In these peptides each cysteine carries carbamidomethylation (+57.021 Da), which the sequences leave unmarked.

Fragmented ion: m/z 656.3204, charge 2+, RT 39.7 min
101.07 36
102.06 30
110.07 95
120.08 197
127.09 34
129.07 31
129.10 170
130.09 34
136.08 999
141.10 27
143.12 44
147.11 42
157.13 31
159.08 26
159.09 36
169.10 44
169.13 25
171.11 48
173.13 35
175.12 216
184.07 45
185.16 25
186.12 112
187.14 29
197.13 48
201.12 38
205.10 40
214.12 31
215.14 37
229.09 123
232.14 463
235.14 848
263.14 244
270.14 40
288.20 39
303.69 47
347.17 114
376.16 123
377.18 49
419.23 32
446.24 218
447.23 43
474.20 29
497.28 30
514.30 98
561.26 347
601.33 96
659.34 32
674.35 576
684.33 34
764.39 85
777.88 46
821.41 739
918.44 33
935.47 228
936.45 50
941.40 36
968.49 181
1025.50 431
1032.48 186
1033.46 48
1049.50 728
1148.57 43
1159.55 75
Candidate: YVNNFLDVDGR, confident
Modifications: none
Molecular formula: C58H86N16O19
Precursor error: +0.6 ppm
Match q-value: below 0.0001
Measured neutral mass: 1310.626 Da
Order not fixed by the main ion series: none
Labelled peaks:
101.07 36 ?
102.06 30 ?
110.07 95 ?
120.08 197 imm. F
127.09 34 ?
129.07 31 ?
129.10 170 ?
130.09 34 ?
136.08 999 imm. Y
141.10 27 ?
143.12 44 ?
147.11 42 ?
157.13 31 ?
159.08 26 ?
159.09 36 ?
169.10 44 ?
169.13 25 ?
171.11 48 ?
173.13 35 ?
175.12 216 y1
184.07 45 ?
185.16 25 ?
186.12 112 int VN-CO
187.14 29 ?
197.13 48 ?
201.12 38 ?
205.10 40 ?
214.12 31 int VN
215.14 37 ?
229.09 123 int NN
232.14 463 y2
235.14 848 a2
263.14 244 b2
270.14 40 ?
288.20 39 ?
303.69 47 ?
347.17 114 y3
376.16 123 int NNF
377.18 49 b3
419.23 32 ?
446.24 218 y4
447.23 43 ?
474.20 29 b4-NH3
497.28 30 ?
514.30 98 ?
561.26 347 y5
601.33 96 ?
659.34 32 ?
674.35 576 y6
684.33 34 ?
764.39 85 ?
777.88 46 ?
821.41 739 y7
918.44 33 y8-NH3
935.47 228 y8
936.45 50 ?
941.40 36 ?
968.49 181 ?
1025.50 431 ?
1032.48 186 y9-NH3
1033.46 48 ?
1049.50 728 y9
1148.57 43 y10
1159.55 75 ?

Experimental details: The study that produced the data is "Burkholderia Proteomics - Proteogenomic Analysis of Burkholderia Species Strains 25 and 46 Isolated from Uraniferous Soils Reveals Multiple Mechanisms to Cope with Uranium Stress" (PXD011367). Material from Burkholderia sp. H5.7(2011) was analysed. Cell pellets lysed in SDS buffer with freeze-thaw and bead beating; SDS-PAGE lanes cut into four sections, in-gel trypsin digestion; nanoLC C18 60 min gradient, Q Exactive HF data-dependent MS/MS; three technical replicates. Conditions of this sample: strain: SRS-46; genome: SAMN08567954; material: cells; treatment: uranyl nitrate; dose: 1000 µM uranium; time: 1 day; medium: 4 M medium with 0.04% yeast extract. The enzyme used for digestion was trypsin.